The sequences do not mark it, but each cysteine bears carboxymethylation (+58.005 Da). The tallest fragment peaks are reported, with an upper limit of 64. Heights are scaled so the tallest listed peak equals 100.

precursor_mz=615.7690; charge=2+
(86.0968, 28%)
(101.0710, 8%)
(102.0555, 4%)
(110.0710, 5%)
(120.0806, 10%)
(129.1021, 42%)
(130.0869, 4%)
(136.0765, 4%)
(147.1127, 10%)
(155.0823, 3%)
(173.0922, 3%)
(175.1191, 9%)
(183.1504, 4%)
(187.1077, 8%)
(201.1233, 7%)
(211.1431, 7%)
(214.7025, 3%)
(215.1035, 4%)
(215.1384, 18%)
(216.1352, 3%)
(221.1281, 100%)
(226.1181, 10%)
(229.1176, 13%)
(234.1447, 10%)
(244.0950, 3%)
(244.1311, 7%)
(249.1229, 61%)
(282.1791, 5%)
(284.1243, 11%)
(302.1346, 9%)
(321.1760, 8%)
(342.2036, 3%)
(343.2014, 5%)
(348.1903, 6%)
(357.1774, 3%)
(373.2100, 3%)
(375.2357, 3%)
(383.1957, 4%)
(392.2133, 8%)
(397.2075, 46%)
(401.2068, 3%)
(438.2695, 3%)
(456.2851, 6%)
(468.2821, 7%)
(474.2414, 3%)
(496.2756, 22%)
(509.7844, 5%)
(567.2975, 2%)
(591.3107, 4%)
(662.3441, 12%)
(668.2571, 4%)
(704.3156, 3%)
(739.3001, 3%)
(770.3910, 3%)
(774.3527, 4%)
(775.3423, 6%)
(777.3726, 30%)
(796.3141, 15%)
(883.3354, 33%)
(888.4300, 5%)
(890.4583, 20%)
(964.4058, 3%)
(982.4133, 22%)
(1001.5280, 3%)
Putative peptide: TFVSGACDASSK
Estimated confidence: very strong, 99%
Chemical formula: C50H79N13O21S | Calculated monoisotopic mass: 1229.5234 Da | Mass error: +0.0 ppm | Matched intensity: 46% | Backbone bonds with an ion: 8 of 11 | Residues the ladder does not order: T1-F2, G5-A6, C7-D8
Peaks accounted for: 120.0806: imm F; 129.1021: y(1)-H2O; 130.0869: y(1)-NH3; 147.1127: y(1); 187.1077: internal VS; 216.1352: y(2)-H2O; 221.1281: a(2); 226.1181: internal VSG-H2O; 234.1447: y(2); 244.1311: internal VSG; 249.1229: b(2); 321.1760: y(3); 348.1903: b(3); 392.2133: y(4); 668.2571: y(6); 796.3141: y(8); 964.4058: y(10)-H2O; 982.4133: y(10)

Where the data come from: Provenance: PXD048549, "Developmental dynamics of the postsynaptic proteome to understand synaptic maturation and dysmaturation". Species listed for the study: Callithrix jacchus and Mus musculus. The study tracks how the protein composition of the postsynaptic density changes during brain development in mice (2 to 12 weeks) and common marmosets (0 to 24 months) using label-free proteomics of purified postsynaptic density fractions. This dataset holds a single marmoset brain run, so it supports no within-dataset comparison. Recorded for this sample: health: normal; time: adult; extract: postsynaptic density fraction. Protease used: trypsin. Precursors were fragmented using HCD; instrument: Q Exactive HF-X.